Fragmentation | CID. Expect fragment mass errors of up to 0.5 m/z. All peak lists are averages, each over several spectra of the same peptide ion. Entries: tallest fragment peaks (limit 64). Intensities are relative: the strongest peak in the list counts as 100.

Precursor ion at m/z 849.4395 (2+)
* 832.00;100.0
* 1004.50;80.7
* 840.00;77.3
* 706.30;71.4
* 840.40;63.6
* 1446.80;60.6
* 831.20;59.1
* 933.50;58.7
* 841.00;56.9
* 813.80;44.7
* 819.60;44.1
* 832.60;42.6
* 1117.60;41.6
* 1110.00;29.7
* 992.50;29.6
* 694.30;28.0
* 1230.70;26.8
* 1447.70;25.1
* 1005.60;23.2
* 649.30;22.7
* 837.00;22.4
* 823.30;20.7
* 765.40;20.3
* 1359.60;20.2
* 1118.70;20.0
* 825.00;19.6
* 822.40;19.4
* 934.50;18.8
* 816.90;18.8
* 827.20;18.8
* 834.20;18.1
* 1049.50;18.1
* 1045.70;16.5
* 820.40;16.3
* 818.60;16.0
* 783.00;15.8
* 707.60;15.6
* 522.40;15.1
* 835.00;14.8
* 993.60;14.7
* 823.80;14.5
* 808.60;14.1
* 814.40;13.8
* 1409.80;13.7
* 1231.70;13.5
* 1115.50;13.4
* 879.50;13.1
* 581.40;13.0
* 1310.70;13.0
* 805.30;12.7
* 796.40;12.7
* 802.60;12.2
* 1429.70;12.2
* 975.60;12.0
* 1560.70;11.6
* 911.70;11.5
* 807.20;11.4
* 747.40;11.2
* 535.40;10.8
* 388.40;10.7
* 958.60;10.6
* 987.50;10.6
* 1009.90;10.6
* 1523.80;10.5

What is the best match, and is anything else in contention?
{"HNSELLANLGNFVNR": "confident, 99%"}

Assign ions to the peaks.
y4 = 535.40; y5 +N = 649.30; y6 +G = 706.30; y7 +L = 819.60; y8 +N = 933.50; y9 +A = 1004.50; y10 +L = 1117.60; y11 +L = 1230.70; y12 +E = 1359.60; y13 +S = 1446.80; y14 +N = 1560.70; b5 = 581.40; b6 +L = 694.30; b7 +A = 765.40; b8 +N = 879.50; b9 +L = 992.50; b10 +G = 1049.50; b12 +NF = 1310.70; b13 +V = 1409.80; b14 +N = 1523.80; y9-NH3 = 987.50; y13-NH3 = 1429.70; b7-H2O = 747.40; precursor-H2O++ = 840.00; y7 iso1 = 820.40; y8 iso1 = 934.50; b9 iso1 = 993.60; y9 iso1 = 1005.60; y10 iso1 = 1118.70; y11 iso1 = 1231.70; y13 iso1 = 1447.70

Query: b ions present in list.
b5, b6, b7, b8, b9, b10, b12, b13 and b14.